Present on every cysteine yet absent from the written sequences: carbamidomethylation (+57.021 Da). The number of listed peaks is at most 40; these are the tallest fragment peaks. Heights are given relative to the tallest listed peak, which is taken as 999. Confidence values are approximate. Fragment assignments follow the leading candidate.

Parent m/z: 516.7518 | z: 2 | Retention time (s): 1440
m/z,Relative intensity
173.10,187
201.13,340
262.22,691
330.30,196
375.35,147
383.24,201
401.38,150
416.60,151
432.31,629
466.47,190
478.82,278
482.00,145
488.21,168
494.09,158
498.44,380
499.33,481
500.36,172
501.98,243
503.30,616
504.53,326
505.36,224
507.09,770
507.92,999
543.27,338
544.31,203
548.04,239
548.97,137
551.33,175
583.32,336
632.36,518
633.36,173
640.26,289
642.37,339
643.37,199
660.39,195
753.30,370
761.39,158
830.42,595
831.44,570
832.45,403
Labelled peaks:
262.22,y2+
375.35,y3+
432.31,y4+
503.30,y5+
632.36,y6+
761.39,y7+
832.45,y8+
201.13,b2+
383.24,b4-H2O+
640.26,b7-H2O+
173.10,a2+
507.92,p-H2O++
633.36,y6+ iso1
Putative IDs: {"EAAEEAGISR": "confident, 99%"}
Calculated monoisotopic mass: 1031.4884 Da
Backbone bonds with an ion: 7 of 9
Measured neutral mass: 1031.489 Da
Order not shown by the fragments: E1-A2, S9-R10

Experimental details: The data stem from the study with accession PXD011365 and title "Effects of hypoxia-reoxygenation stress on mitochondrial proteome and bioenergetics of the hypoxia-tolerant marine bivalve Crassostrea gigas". Taxon: Magallana gigas. Sample conditions: material: gill mitochondria; extract: phosphoprotein-enriched mitochondrial proteins. Protein cleavage by trypsin. Fragmentation used: CID. The fragment scans are low resolution (about ±0.5 m/z).